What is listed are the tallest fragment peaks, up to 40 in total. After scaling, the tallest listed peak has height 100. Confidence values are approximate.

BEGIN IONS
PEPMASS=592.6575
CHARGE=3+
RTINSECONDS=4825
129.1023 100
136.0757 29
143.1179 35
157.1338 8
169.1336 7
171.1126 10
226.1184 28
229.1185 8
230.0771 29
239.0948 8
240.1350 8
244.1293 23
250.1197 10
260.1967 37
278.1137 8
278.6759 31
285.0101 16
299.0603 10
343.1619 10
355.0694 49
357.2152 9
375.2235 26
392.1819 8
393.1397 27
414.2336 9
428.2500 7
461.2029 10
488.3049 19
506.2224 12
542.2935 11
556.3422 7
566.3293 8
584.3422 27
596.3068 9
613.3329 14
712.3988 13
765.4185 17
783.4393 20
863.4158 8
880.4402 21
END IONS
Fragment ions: 260.1967 [y2], 375.2235 [y3], 488.3049 [y4], 765.4185 [y6], 880.4402 [y7], 171.1126 [b2], 428.2500 [b4], 584.3422 [b6], 712.3988 [b7], 783.4393 [b8], 357.2152 [y3-H2O], 863.4158 [y7-NH3], 566.3293 [b6-H2O], 143.1179 [a2], 556.3422 [a6], 343.1619 [LDN internal], 392.1819 [YLD internal], 393.1397 [DNY internal], 414.2336 [KEGV internal], 506.2224 [LDNY internal], 136.0757 [immonium Y]
Candidate peptides:
1. GLKEGVQALDNYLDKL, 99%
Modifications: none | Molecular formula: C79H130N20O26 | Calculated mass: 1774.9465 Da | Error: +2.3 ppm | Cleavages seen: 10 of 15 | Source protein: Elongation factor EFG domain-containing protein (DPMN_107684, A0A9D4QL98) | Residues: 111-126 | Taxon: Dreissena polymorpha | Neutral mass: 1774.951 Da | Residues whose order the peaks leave open: G1-L2, K3-E4, G5-V6, N11-Y12, K15-L16

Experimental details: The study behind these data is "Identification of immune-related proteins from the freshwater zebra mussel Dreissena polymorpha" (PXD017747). Source organism: Dreissena polymorpha. Peptides were produced with trypsin as the protease. Acquisition instrument: Q Exactive HF.